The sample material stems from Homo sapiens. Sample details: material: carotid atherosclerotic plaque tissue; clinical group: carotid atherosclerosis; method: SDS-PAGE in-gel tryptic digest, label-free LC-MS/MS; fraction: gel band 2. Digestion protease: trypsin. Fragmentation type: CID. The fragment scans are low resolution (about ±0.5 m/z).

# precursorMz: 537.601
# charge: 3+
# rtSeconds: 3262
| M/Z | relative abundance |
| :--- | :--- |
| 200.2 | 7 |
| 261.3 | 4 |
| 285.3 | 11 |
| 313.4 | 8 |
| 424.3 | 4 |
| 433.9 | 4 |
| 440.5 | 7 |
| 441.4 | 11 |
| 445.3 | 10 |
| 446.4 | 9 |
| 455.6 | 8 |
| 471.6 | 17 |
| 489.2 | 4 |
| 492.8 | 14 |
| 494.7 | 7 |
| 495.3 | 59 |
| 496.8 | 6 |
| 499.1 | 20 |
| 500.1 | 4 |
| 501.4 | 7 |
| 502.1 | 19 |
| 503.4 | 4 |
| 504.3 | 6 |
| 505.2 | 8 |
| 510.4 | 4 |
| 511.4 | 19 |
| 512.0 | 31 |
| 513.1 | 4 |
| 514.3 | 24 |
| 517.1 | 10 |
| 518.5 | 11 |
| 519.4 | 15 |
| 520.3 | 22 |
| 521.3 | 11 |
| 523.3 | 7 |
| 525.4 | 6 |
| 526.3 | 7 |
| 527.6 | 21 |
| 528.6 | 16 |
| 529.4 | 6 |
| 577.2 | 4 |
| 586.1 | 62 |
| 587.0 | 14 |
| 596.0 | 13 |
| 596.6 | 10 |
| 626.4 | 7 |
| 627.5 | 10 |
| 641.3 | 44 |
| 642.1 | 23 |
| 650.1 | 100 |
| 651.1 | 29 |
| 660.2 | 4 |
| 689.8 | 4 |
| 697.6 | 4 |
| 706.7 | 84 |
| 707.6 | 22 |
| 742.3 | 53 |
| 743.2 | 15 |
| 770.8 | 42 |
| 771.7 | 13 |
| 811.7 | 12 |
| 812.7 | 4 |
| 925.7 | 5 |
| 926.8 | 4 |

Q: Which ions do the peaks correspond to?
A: 499.1 y9++; 586.1 y10++ +C[+71.0371]; 650.1 y11++ +Q; 706.7 y12++ +L; 471.6 y12+++; 742.3 y13++ +A; 495.3 y13+++; 770.8 y14++ +G; 514.3 y14+++; 200.2 b3+ +AGA; 313.4 b4+ +L; 441.4 b5+ +Q; 501.4 b10++

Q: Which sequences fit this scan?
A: AGALQC[+71.0371]SPSDAYTKK
ID confidence: probable, 85%

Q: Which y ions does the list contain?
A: y9, y10, y11, y12, y13 and y14.

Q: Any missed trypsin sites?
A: Yes, 1; the enzyme did not cut after K14.